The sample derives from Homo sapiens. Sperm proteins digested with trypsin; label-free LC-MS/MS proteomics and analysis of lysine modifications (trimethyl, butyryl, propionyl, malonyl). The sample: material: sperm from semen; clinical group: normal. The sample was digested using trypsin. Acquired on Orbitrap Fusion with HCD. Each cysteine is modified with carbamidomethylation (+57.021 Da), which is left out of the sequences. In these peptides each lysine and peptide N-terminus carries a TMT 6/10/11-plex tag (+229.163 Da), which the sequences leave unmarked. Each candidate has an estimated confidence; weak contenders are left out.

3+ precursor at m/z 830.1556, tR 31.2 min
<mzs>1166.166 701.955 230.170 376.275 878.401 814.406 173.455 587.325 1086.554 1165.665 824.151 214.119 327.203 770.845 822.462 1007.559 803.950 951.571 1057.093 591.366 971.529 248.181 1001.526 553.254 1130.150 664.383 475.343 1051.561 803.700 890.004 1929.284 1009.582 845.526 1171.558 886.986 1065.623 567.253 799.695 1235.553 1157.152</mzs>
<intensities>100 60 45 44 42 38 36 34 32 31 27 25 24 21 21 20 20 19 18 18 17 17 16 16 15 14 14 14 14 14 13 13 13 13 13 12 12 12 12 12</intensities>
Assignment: ELDLEAADSLKELQVK
Match confidence: high
Modifications: only the fixed ones
Monoisotopic mass: 2487.4405 Da
Error: +1.8 ppm
Bonds covered: 8 of 15
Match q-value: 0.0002
From protein: Protein unc-13 homolog B (UNC13B, O14795)
Taxon: Homo sapiens
Marked peaks: [(701.955, "y8++"), (230.170, "cleaved tag"), (376.275, "y1+"), (587.325, "b3+"), (1086.554, "b8+"), (824.151, "prec-H2O+++"), (822.462, "b11++"), (1007.559, "b14++"), (951.571, "y13++"), (1057.093, "b15++"), (971.529, "b7+"), (475.343, "y2+"), (845.526, "y5+"), (886.986, "b12++"), (1065.623, "y15++")]